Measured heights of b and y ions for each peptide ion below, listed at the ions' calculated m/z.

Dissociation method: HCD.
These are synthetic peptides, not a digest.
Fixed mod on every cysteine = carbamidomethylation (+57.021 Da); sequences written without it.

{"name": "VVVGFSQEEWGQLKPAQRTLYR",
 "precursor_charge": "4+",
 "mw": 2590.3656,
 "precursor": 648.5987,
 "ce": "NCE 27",
 "ms2": [[175.12, 6, "y1"], [199.14, 57, "b2"], [298.21, 7, "b3"], [303.18, 1, "y7^3+"], [355.23, 4, "b4"], [454.26, 1, "y7^2+"], [477.61, 2, "y12^3+"], [502.30, 3, "b5"], [502.79, 13, "y8^2+"], [539.64, 2, "y13^3+"], [566.83, 4, "y9^2+"], [582.65, 3, "y14^3+"], [623.37, 6, "y10^2+"], [625.67, 8, "y15^3+"], [668.35, 12, "y16^3+"], [697.36, 37, "y17^3+"], [715.91, 12, "y12^2+"], [746.39, 27, "y18^3+"], [765.39, 79, "y19^3+"], [794.41, 3, "b14^2+"], [798.42, 100, "y20^3+"], [806.43, 2, "b21^3+"], [808.95, 11, "y13^2+"], [831.44, 6, "y21^3+"], [873.48, 12, "y14^2+"], [938.00, 8, "y15^2+"], [1002.03, 4, "y16^2+"], [1045.54, 6, "y17^2+"], [1147.59, 2, "y19^2+"]]}

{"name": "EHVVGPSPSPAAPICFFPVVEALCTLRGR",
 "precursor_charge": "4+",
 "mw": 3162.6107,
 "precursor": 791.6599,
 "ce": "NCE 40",
 "ms2": [[130.09, 18, "y3^3+"], [175.12, 44, "y1"], [232.14, 13, "y2"], [233.13, 9, "b4^2+"], [267.11, 86, "b2"], [366.18, 100, "b3"], [425.24, 13, "y11^3+"], [465.25, 29, "b4"], [473.77, 15, "y8^2+"], [494.25, 12, "b10^2+"], [522.27, 33, "b5"], [529.77, 5, "b11^2+"], [538.29, 8, "y9^2+"], [587.82, 6, "y10^2+"], [619.32, 5, "b6"], [685.88, 88, "y12^2+"], [706.35, 33, "b7"], [759.42, 48, "y13^2+"], [762.40, 12, "y6"], [803.40, 5, "b8"], [832.95, 28, "y14^2+"], [890.44, 32, "b9"], [912.97, 81, "y15^2+"], [933.49, 7, "y26^3+"], [946.53, 16, "y8"], [969.51, 26, "y16^2+"], [1018.03, 84, "y17^2+"], [1053.55, 24, "y18^2+"], [1058.53, 21, "b11"], [1089.07, 10, "y19^2+"], [1129.56, 14, "b12"], [1137.60, 11, "y20^2+"], [1370.76, 16, "y12"]]}

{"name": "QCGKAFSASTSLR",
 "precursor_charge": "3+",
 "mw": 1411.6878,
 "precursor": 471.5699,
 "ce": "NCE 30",
 "ms2": [[175.12, 39, "y1"], [238.65, 3, "y4^2+"], [282.16, 5, "y5^2+"], [288.20, 9, "y2"], [289.10, 3, "b2"], [375.24, 36, "y3"], [476.28, 44, "y4"], [562.81, 8, "y11^2+"], [563.31, 100, "y5"], [634.35, 48, "y6"], [642.82, 9, "y12^2+"], [721.38, 38, "y7"], [868.45, 11, "y8"], [939.49, 9, "y9"]]}

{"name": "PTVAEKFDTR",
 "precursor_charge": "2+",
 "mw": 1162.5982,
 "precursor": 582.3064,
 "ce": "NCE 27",
 "ms2": [[175.12, 5, "y1"], [199.11, 14, "b2"], [276.17, 100, "y2"], [298.18, 9, "b3"], [369.21, 7, "b4"], [391.19, 6, "y3"], [433.72, 2, "y7^2+"], [483.26, 24, "y8^2+"], [498.26, 7, "b5"], [533.78, 21, "y9^2+"], [538.26, 13, "y4"], [626.35, 7, "b6"], [666.36, 15, "y5"], [773.42, 2, "b7"], [795.40, 20, "y6"], [866.44, 35, "y7"], [888.45, 66, "b8"], [965.51, 23, "y8"], [1066.55, 12, "y9"]]}

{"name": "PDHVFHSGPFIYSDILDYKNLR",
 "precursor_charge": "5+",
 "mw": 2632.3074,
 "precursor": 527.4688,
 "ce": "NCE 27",
 "ms2": [[175.12, 3, "y1"], [213.09, 2, "b2"], [288.20, 2, "y2"], [347.21, 17, "y5^2+"], [350.15, 4, "b3"], [367.17, 1, "b6^2+"], [402.25, 7, "y3"], [404.72, 3, "y6^2+"], [439.20, 14, "b8^2+"], [449.21, 3, "b4"], [461.26, 13, "y7^2+"], [467.25, 6, "y11^3+"], [487.73, 13, "b9^2+"], [517.80, 20, "y8^2+"], [530.34, 5, "y4"], [561.26, 100, "b10^2+"], [575.32, 27, "y9^2+"], [596.28, 2, "b5"], [609.30, 2, "b16^3+"], [617.80, 35, "b11^2+"], [618.83, 92, "y10^2+"], [693.40, 12, "y5"], [699.34, 2, "b12^2+"], [700.36, 47, "y11^2+"], [733.34, 2, "b6"], [756.91, 2, "y12^2+"], [800.36, 1, "b14^2+"], [808.43, 19, "y6"], [877.40, 4, "b8"], [921.52, 13, "y7"], [1034.60, 2, "y8"], [1121.52, 4, "b10"], [1149.63, 2, "y9"]]}

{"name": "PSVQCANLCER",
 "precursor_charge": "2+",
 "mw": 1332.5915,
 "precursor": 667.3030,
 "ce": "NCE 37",
 "ms2": [[175.12, 23, "y1"], [185.09, 68, "b2"], [577.28, 23, "y4"], [691.32, 25, "y5"], [762.36, 48, "y6"], [922.39, 100, "y7"], [1050.45, 76, "y8"], [1149.51, 37, "y9"], [1236.55, 50, "y10"]]}

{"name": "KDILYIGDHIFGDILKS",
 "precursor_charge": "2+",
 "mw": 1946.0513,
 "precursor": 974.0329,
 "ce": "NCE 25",
 "ms2": [[234.14, 100, "y2"], [244.13, 30, "b2"], [347.23, 36, "y3"], [357.21, 41, "b3"], [460.31, 44, "y4"], [470.30, 58, "b4"], [632.36, 25, "y6"], [633.36, 73, "b5"], [746.44, 58, "b6"], [779.43, 27, "y7"], [800.92, 10, "b14^2+"], [852.47, 12, "y15^2+"], [892.51, 10, "y8"], [918.49, 34, "b8"], [1029.57, 19, "y9"], [1168.64, 16, "b10"], [1201.62, 23, "y11"], [1315.70, 32, "b11"]]}

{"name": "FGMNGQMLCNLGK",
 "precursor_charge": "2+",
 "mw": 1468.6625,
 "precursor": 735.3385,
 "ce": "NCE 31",
 "ms2": [[147.11, 18, "y1"], [204.13, 94, "y2"], [205.10, 58, "b2"], [317.22, 44, "y3"], [336.14, 14, "b3"], [431.26, 39, "y4"], [450.18, 13, "b4"], [507.20, 14, "b5"], [591.29, 100, "y5"], [633.29, 4, "y11^2+"], [635.26, 5, "b6"], [704.38, 87, "y6"], [766.30, 5, "b7"], [835.42, 90, "y7"], [879.39, 3, "b8"], [963.48, 17, "y8"], [1020.50, 84, "y9"], [1039.42, 2, "b9"], [1134.54, 65, "y10"], [1265.58, 8, "y11"], [1266.54, 5, "b11"], [1322.60, 14, "y12"]]}